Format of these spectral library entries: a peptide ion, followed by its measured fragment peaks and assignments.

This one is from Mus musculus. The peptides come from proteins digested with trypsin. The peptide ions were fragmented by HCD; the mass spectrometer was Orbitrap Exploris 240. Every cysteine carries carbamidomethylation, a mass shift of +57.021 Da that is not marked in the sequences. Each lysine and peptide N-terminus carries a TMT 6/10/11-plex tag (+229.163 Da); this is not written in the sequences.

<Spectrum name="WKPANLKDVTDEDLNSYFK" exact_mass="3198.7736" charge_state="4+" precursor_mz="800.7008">
<masses>120.080 136.075 173.149 176.159 202.082 223.107 230.169 373.259 376.275 387.257 416.249 523.343 528.323 547.340 547.674 580.696 614.379 652.721 686.406 695.736 700.408 701.366 710.083 728.074 728.405 733.744 734.078 742.445 743.447 762.441 763.495 771.773 773.439 773.505 792.191 794.781 796.196 796.444 796.694 809.786 821.007 832.794 838.796 870.457 870.542 878.146 887.481 898.449 900.015 901.520 978.579 1000.564 1008.881 1014.553 1014.889 1021.550 1022.050 1043.100 1100.112 1100.613 1157.156 1214.169 1244.626 1427.720</masses>
<heights>1229 2795 396 330 340 850 3704 603 4146 1425 635 7930 478 317 3044 685 472 3257 3628 888 288 351 434 339 496 864 10000 374 380 463 360 1597 3633 957 366 287 308 1389 2194 2091 1444 748 440 531 413 558 2502 416 428 457 1165 640 327 345 714 365 668 404 367 3757 624 632 279 297</heights>
<label>"immonium F" "immonium Y" "" "" "int(NS)" "" "cleaved tag" "" "y1" "b2^2" "b1" "y2" "b5^2" "" "b8^3" "b9^3" "b10^3" "b11^3" "y3" "b12^3" "" "" "" "" "" "" "b13^3" "" "" "" "b7^2" "b14^3" "y4" "b2" "" "" "parent-H2O^4" "parent-NH3^4" "parent-NH3^4 isotope" "b15^3" "b8^2" "" "b16^3" "y5-NH3" "b9^2" "" "y5" "" "" "" "b11^2" "y6" "" "" "" "" "" "b12^2" "" "b13^2" "b14^2" "b15^2" "y8" ""</label>
</Spectrum>
Estimated probability: 0.99

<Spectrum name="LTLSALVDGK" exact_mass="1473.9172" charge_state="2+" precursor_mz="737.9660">
<masses>110.071 120.081 136.076 141.066 157.061 159.076 169.133 189.069 201.123 203.066 207.113 217.137 228.098 230.169 230.178 235.108 263.102 283.144 303.112 311.139 315.129 315.259 320.124 332.124 343.254 350.133 376.276 389.145 407.156 426.166 433.297 444.302 447.313 451.196 495.186 522.182 544.328 548.325 557.387 561.357 601.352 618.378 635.268 644.419 647.392 715.456 728.961 732.392 749.419 760.477 828.540 831.514 832.313 862.503 918.546 927.609 1014.421 1031.630 1042.635 1132.680 1245.761 1316.803 1317.800 1320.809</masses>
<heights>736 4026 6951 598 415 518 622 392 615 420 447 504 1237 4850 954 494 425 3964 406 1201 466 596 912 1004 1185 678 5038 462 677 1100 3464 1205 3225 405 428 740 585 1087 700 2696 1558 10000 399 1161 912 1377 494 955 5456 653 962 806 1307 973 1087 631 387 532 1369 1067 401 1123 1833 726</heights>
<label>"" "" "" "" "" "" "" "" "" "" "" "" "" "cleaved tag" "" "" "" "" "" "" "" "a1" "" "" "b1" "" "y1" "" "" "" "y2" "b2" "" "" "" "" "" "y3" "b3" "" "" "" "" "b4" "y4" "b5" "parent-H2O^2" "" "" "y5" "b6" "y6" "" "" "y7" "b7" "" "y8" "b8" "y9" "" "" "" ""</label>
</Spectrum>
Estimated probability: 0.99

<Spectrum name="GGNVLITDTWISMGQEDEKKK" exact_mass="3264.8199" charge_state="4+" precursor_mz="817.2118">
<masses>136.075 159.091 217.081 230.170 260.139 288.134 298.085 300.118 318.129 335.707 355.106 376.275 392.249 407.282 433.767 442.773 458.255 459.269 529.328 545.898 550.810 557.323 578.353 610.419 623.022 634.844 642.412 660.717 667.933 670.407 707.394 722.742 732.454 733.531 783.491 796.483 824.994 855.467 884.538 890.514 917.531 925.024 933.529 934.030 981.565 990.071 990.572 999.565 1036.904 1056.593 1082.602 1083.609 1100.613 1115.631 1134.136 1191.649 1242.172 1290.714 1298.715 1475.836 1491.864 1708.927 1709.927 1823.013</masses>
<heights>821 7104 955 2289 378 410 690 768 629 1511 1188 1299 1272 389 632 817 1865 367 1197 625 623 7109 551 2073 545 1305 602 818 809 9395 499 368 604 419 4614 511 3611 425 817 2551 1085 413 873 10000 375 446 5269 2438 506 495 1559 2542 2622 1277 916 705 1194 381 360 555 375 558 864 451</heights>
<label>"" "immonium W" "int(TD)" "cleaved tag" "int(TW-CO)" "int(TW)" "" "int(TDT-H2O)" "int(TDT)" "" "" "y1" "" "y4^3" "" "" "b3" "" "a4" "y3^2" "" "b4" "" "y4^2" "y10^3" "" "a5" "y11^3" "y5^2" "b5" "" "y12^3" "y6^2" "y2" "b6" "y7^2" "y8^2" "" "b7" "y9^2" "" "y10-H2O^2" "" "y10^2" "" "" "y11^2" "b8" "" "" "b9-H2O" "y12^2" "b9" "" "y13^2" "y14^2" "y15^2" "" "y16^2" "" "" "" "" ""</label>
</Spectrum>
Estimated probability: 0.99